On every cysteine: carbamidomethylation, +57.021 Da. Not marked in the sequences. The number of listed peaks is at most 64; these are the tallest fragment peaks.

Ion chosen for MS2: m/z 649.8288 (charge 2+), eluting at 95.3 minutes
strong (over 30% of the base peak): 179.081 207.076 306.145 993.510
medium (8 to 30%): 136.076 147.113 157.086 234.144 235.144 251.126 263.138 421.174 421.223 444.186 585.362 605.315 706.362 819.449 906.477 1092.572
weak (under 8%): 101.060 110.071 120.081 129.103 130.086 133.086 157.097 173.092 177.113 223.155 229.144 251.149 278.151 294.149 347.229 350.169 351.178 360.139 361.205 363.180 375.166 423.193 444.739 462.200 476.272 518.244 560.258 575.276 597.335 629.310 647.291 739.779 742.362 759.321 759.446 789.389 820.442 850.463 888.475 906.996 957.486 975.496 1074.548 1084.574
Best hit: [Carbamyl]-YVSSLTEEISK
Match confidence: firm, 99%
PTMs: carbamylation on the N-terminus | Molecular formula: C56H91N13O22 | Bonds covered: 10 of 10 | Protein's organism: Homo sapiens | Precursor neutral mass: 1297.643 Da
Fragment annotation: y1+ 147.11, y2+ 234.14, y3+ 347.23, y4+ 476.27, y5+ 605.32, y6+ 706.36, y7+ 819.45, y8+ 906.48, y9+ 993.51, y10+ 1092.57, b1+ 207.08, b2+ 306.15, y1-H2O+ 129.10, y1-NH3+ 130.09, y8-H2O+ 888.48, y8-H2O++ 444.74, y9-H2O+ 975.50, b3-H2O+ 375.17, b4-H2O+ 462.20, a1+ 179.08, a2+ 278.15, TEE internal 360.14, imm. Y 136.08

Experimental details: Source organism: Homo sapiens. Sample conditions: strain: U2OS; extract: His10-SUMO-2 conjugate purification (denaturing). Enzyme: trypsin. Fragmentation | HCD.